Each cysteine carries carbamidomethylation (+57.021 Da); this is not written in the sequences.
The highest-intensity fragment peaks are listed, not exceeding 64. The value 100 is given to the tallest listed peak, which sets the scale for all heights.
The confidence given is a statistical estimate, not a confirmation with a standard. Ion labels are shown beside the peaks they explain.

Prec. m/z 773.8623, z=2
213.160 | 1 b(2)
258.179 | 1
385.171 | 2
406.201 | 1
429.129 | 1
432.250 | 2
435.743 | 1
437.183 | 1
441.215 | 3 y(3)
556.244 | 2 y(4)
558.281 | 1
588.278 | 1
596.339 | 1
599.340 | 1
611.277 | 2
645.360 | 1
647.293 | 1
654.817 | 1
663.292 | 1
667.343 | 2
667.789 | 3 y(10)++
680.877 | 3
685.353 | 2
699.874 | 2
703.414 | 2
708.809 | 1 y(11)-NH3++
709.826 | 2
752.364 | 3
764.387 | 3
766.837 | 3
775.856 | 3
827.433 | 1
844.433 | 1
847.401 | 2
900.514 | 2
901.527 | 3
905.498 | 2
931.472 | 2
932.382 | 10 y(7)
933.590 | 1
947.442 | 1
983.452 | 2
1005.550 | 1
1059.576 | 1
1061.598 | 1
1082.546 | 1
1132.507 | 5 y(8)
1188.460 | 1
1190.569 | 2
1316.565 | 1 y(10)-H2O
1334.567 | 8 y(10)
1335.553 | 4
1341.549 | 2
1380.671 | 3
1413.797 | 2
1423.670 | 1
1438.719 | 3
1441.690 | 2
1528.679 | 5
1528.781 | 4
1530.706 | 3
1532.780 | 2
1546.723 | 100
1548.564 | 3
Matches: {"LVDSK[+72.0211]NFDDYMK": "40%"}
Neutral mass: 1545.710 Da

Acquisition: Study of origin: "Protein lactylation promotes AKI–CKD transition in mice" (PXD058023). The sample was prepared from Mus musculus. The sample: material: kidney. Proteins were proteolysed with trypsin. MS/MS acquired on timsTOF Pro. Multiply charged fragments may be listed at their singly charged m/z, since the data were charge-deconvoluted.